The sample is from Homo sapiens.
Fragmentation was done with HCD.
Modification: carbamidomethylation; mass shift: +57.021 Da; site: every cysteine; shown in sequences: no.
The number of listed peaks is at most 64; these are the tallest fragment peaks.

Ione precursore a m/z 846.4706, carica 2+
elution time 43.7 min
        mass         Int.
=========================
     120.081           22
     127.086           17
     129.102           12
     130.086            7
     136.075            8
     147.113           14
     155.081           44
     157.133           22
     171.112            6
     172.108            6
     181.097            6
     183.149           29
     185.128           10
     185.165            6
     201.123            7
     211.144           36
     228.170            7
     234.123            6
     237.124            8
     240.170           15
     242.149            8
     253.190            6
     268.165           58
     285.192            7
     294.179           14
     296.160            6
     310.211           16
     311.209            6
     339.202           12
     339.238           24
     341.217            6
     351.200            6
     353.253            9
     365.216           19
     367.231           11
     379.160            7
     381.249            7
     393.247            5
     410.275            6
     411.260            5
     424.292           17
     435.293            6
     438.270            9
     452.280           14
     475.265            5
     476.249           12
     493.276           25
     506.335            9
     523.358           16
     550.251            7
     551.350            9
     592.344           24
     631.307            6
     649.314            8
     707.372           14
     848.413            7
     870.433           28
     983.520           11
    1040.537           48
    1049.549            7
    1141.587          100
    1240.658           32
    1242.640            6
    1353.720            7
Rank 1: ALGPLVTGLYDVQAFK (0.99)
Molecular formula: C80H126N18O22 | Precursor error: -1.6 ppm | Bonds covered: 14 of 15 | Protein's organism: Homo sapiens
Identified fragments: imm. F = 120.081, internal-GP-CO = 127.086, y1-H2O = 129.102, y1-NH3 = 130.086, imm. Y = 136.075, y1 = 147.113, internal-GP = 155.081, a2 = 157.133, internal-LG = 171.112, internal-PL-CO = 183.149, b2 = 185.128, internal-VT = 201.123, internal-PL = 211.144, b3 = 242.149, internal-LGP = 268.165, y2 = 294.179, internal-PLV = 310.211, a4 = 311.209, b4 = 339.202, y3 = 365.216, internal-GPLV = 367.231, internal-LGPL = 381.249, internal-PLVT = 411.260, a5 = 424.292, b5 = 452.280, y4-H2O = 475.265, y4-NH3 = 476.249, y4 = 493.276, a6 = 523.358, b6 = 551.350, y5 = 592.344, y6 = 707.372, y7 = 870.433, y8 = 983.520, y9 = 1040.537, y10 = 1141.587, y11 = 1240.658, y12 = 1353.720